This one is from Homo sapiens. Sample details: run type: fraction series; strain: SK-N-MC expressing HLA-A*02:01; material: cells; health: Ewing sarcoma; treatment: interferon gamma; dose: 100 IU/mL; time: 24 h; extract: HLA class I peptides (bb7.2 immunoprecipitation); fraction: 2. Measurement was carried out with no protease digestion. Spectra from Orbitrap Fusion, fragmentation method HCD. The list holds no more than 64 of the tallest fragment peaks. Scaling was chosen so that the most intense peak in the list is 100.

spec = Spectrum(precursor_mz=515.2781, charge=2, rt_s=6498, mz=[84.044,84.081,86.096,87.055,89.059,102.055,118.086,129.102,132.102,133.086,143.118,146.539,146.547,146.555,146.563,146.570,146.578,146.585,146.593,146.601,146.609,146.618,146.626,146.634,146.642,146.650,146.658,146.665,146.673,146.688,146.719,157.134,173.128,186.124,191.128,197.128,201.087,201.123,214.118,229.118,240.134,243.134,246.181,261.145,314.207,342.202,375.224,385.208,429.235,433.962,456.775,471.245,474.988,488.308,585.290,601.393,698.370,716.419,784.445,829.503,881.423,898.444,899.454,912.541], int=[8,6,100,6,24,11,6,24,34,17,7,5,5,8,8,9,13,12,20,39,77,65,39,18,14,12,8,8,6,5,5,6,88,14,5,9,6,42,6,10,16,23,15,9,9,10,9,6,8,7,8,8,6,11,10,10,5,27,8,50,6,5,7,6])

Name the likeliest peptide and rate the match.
{"NVLEEIAEL": "95%"}

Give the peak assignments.
- y1+, 132.102
- y2+, 261.145
- b2+, 214.118
- b5+, 585.290
- b6+, 698.370
- b8+, 898.444
- y2-H2O+, 243.134
- b8-NH3+, 881.423
- a1+, 87.055
- a2+, 186.124
- int. VLE, 342.202
- int. VLEE, 471.245
- imm E-H2O, 84.044
- imm L/I, 86.096
- imm E, 102.055

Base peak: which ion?
The peak at m/z 86.096 is the ion imm L/I, which here means the immonium ion of leucine or isoleucine.